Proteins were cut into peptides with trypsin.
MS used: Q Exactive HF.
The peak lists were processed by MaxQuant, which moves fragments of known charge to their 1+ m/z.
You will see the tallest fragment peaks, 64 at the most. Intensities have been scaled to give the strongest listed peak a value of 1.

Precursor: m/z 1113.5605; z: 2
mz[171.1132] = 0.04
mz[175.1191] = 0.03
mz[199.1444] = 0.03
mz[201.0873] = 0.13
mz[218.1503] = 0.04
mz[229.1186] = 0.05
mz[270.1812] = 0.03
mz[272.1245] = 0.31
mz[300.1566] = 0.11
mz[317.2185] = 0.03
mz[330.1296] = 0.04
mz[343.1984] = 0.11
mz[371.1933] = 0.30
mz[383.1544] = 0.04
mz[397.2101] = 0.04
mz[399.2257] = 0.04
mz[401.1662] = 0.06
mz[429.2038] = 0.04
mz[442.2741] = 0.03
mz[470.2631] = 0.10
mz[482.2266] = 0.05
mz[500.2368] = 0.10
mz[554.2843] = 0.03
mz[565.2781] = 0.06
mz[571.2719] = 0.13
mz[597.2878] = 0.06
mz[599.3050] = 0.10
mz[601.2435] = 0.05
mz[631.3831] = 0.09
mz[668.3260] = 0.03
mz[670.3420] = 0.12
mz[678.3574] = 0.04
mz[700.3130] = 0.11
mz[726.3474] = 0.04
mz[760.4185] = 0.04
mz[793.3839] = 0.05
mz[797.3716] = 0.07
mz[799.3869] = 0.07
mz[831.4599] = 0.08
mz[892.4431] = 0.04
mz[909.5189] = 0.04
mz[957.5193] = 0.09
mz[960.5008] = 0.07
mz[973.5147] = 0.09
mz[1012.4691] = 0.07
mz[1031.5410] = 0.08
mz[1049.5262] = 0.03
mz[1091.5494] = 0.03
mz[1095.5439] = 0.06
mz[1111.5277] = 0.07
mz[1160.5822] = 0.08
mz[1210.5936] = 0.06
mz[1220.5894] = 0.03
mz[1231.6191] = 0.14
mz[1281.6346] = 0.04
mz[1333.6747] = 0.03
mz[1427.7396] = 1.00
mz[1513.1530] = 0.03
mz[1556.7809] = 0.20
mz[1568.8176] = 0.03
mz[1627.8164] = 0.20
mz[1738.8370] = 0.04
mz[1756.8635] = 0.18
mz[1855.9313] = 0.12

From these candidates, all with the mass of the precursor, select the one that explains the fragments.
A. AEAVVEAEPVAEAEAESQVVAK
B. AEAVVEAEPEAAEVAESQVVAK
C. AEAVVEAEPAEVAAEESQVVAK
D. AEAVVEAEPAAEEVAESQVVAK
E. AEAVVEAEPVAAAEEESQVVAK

Candidate A: AEAVVEAEPVAEAEAESQVVAK.

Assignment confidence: 99%
Fragment ions: int(AV) = 171.1132; int(VV) = 199.1444; b2 = 201.0873; y2 = 218.1503; int(VE) = 229.1186; int(AVV) = 270.1812; b3 = 272.1245; int(EAV) = 300.1566; y3 = 317.2185; int(EAE) = 330.1296; a4 = 343.1984; b4 = 371.1933; int(AEPV) = 397.2101; int(EAVV) = 399.2257; int(AEAE) = 401.1662; b5 = 470.2631; int(PVAEAE) = 597.2878; b6 = 599.3050; y6 = 631.3831; b7 = 670.3420; y7 = 760.4185; b8 = 799.3869; y8 = 831.4599; y9 = 960.5008; y10 = 1031.5410; y11 = 1160.5822; y12 = 1231.6191; y14 = 1427.7396; y15 = 1556.7809; y16 = 1627.8164; y17 = 1756.8635; y18 = 1855.9313